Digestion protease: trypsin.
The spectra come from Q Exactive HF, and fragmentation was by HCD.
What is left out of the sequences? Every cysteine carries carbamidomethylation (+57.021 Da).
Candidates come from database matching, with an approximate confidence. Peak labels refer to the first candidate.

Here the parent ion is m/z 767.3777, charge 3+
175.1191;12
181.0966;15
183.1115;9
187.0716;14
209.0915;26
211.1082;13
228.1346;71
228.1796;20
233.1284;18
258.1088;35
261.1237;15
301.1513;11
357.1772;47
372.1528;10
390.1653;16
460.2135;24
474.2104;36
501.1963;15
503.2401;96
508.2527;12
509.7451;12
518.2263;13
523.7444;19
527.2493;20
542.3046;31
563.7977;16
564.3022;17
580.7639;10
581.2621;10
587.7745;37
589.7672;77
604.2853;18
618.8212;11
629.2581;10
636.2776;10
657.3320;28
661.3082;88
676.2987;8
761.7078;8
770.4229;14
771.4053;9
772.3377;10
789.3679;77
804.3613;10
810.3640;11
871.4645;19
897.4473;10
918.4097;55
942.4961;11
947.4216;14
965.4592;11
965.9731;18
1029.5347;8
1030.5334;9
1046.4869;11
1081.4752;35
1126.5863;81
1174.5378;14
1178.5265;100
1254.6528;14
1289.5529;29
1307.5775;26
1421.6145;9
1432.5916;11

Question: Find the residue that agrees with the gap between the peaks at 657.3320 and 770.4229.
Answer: Observed 113.0909, residue mass 113.0841, matched to leucine or isoleucine (L/I).

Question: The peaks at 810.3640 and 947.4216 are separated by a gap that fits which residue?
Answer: The spacing comes out at 137.0576. That corresponds to histidine (H), residue mass 137.0589.

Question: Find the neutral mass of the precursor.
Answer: Applying (m/z − 1.00728) × 3 yields 2299.111 Da.

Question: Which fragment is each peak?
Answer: 175.1191 y1, 542.3046 y5, 657.3320 y6, 770.4229 y7, 871.4645 y8, 942.4961 y9, 1029.5347 y10, 1126.5863 y11, 563.7977 y11 2+, 1254.6528 y12, 187.0716 b2, 258.1088 b3, 508.2527 b5, 810.3640 b8, 947.4216 b9, 474.2104 b9 2+, 1046.4869 b10, 523.7444 b10 2+, 1174.5378 b11, 587.7745 b11 2+, 618.8212 y12-H2O 2+, 761.7078 precursor-NH3 3+, 357.1772 internal-PSAT, 564.3022 y11 2+ isotope, 1030.5334 y10 isotope

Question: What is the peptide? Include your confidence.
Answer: DAALHAACHVQPSATLDAAQPR (firm, 99%)

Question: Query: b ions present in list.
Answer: b2, b3, b5, b8, b9, b10 and b11.

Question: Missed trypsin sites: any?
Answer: Count: 0.